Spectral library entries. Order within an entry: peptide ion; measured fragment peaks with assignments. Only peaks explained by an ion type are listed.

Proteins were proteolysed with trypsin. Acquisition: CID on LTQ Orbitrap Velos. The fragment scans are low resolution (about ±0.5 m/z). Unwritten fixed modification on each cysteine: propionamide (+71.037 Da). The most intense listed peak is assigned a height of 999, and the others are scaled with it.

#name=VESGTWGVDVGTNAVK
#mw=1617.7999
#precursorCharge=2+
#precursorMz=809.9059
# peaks
(532.28,92) <y5+>
(572.37,60) <y6-NH3+>
(573.34,98) <y11++>
(589.31,458) <y6+>
(590.45,69) <y6+ iso1>
(660.38,156) <b6+>
(688.41,355) <y7+>
(689.49,139) <y7+ iso1>
(695.81,316) <y14++>
(717.39,76) <b7+>
(760.52,75) <y15++>
(798.47,194) <b8-H2O+>
(800.65,421) <precursor-H2O++>
(803.52,105) <y8+>
(902.63,186) <y9+>
(903.59,105) <y9+ iso1>
(959.54,999) <y10+>
(960.54,311) <y10+ iso1>
(1012.59,111) <b10-H2O+>
(1030.57,145) <b10+>
(1031.56,96) <b10+ iso1>
(1145.62,398) <y11+>
(1146.53,202) <y11+ iso1>
(1303.75,127) <y13+>
(1304.77,63) <y13+ iso1>
(1390.81,128) <y14+>
END
Est. probability: 99%

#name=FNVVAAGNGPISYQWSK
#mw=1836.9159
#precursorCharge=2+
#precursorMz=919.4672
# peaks
(361.16,221) <b3+>
(420.26,213) <y3+>
(432.30,124) <a4+>
(460.22,106) <b4+>
(531.34,212) <b5+>
(548.37,159) <y4+>
(585.38,220) <b6-NH3+>
(602.41,277) <b6+>
(642.41,103) <b7-NH3+>
(659.37,131) <b7+>
(711.42,279) <y5+>
(739.58,289) <y14++>
(756.39,231) <b8-NH3+>
(757.51,141) <b8-NH3+ iso1>
(773.43,252) <b8+>
(798.35,933) <y6+>
(799.42,298) <y6+ iso1>
(830.53,135) <b9+>
(910.70,206) <precursor-H2O++>
(1008.53,355) <y8+>
(1009.55,182) <y8+ iso1>
(1022.64,105) <b11-H2O+>
(1040.65,272) <b11+>
(1041.66,136) <b11+ iso1>
(1065.53,958) <y9+>
(1066.60,464) <y9+ iso1>
(1127.60,95) <b12+>
(1179.74,238) <y10+>
(1180.67,213) <y10+ iso1>
(1236.62,999) <y11+>
(1237.64,687) <y11+ iso1>
(1272.67,93) <b13-H2O+>
(1290.72,239) <b13+>
(1291.71,144) <b13+ iso1>
(1307.70,693) <y12+>
(1308.71,373) <y12+ iso1>
(1378.71,766) <y13+>
(1379.73,342) <y13+ iso1>
(1418.84,184) <b14+>
(1419.89,132) <b14+ iso1>
(1477.81,154) <y14+>
(1478.82,95) <y14+ iso1>
(1604.91,152) <b15+>
(1605.94,113) <b15+ iso1>
END
Est. probability: 99%

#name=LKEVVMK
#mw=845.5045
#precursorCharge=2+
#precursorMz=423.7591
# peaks
(147.13,69) <y1+>
(242.19,108) <b2+>
(278.20,78) <y2+>
(359.14,114) <y3-H2O+>
(367.23,292) <y6++>
(371.32,90) <b3+>
(377.29,96) <y3+>
(414.44,962) <precursor-H2O++>
(470.41,44) <b4+>
(476.36,94) <y4+>
(569.29,73) <b5+>
(587.32,42) <y5-H2O+>
(605.35,999) <y5+>
(606.35,332) <y5+ iso1>
(700.38,105) <b6+>
(733.46,106) <y6+>
END
Est. probability: 95%